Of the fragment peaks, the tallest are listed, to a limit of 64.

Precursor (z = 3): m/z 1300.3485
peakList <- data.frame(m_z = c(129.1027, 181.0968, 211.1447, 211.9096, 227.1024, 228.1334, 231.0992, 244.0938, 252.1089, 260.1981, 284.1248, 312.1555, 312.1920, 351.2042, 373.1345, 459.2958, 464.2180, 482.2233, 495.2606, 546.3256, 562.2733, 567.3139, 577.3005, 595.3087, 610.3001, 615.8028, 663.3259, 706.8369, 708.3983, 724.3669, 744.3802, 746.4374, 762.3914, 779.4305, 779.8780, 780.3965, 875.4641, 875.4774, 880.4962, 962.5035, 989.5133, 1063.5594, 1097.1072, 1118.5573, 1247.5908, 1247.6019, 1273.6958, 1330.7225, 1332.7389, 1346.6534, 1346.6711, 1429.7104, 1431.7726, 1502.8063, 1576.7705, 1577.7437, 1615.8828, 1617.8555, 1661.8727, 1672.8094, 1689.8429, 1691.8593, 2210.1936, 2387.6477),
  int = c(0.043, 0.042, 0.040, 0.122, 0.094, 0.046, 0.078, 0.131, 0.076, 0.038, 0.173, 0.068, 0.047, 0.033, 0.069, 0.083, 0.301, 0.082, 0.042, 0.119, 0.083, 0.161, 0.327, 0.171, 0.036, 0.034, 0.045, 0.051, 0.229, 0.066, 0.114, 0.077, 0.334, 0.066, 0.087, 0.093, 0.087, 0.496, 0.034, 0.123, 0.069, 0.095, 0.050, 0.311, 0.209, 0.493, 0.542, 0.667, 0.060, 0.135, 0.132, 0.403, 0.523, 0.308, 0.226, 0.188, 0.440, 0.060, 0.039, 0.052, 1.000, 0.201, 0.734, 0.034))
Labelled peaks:
y1-H2O: 129.1027
int IP: 211.1447
int PE: 227.1024
int IN: 228.1334
int TE: 231.0992
int NE: 244.0938
b2: 252.1089
y2: 260.1981
int PEG: 284.1248
int PTI: 312.1920
int NEE: 373.1345
y4: 459.2958
int PEGPT: 482.2233
b9++: 495.2606
y5: 546.3256
b5: 562.2733
int PEGPTI: 595.3087
b11-NH3++: 615.8028
b6: 663.3259
b13++: 724.3669
b7-H2O: 744.3802
y7: 746.4374
b7: 762.3914
b14-H2O++: 779.8780
b8: 875.4774
y9: 962.5035
b9: 989.5133
y10: 1063.5594
b10: 1118.5573
b11: 1247.6019
y12: 1273.6958
y13: 1330.7225
b12: 1346.6711
b13-H2O: 1429.7104
y14: 1431.7726
y15: 1502.8063
b14: 1576.7705
y16: 1615.8828
b15-NH3: 1672.8094
b15: 1689.8429
y22: 2210.1936
Interpretation: NHPNVTVINEEVTEIPEGPTIIATGPLTSESLSAQLK
Estimated confidence: 99%
Modifications: none
Monoisotopic mass: 3898.0211 Da
Precursor mass error: +0.6 ppm
Intensity explained: 77%
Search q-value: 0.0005
From protein: Methylenetetrahydrofolate--tRNA-(uracil-5-)-methyltransferase TrmFO (trmFO, P39815)
Measured neutral mass: 3898.024 Da
Order not shown by the fragments: N1-H2, P3-V5, P16-I21, P26-L27, S29-E30, S31-L32, A34-Q35, L36-K37

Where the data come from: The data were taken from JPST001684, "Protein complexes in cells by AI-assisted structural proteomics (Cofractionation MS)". The origin of the sample is Bacillus subtilis subsp. subtilis str. 168. Sample details: strain: 168. The proteins underwent trypsin digestion. The experiment used Q Exactive as its mass spectrometer.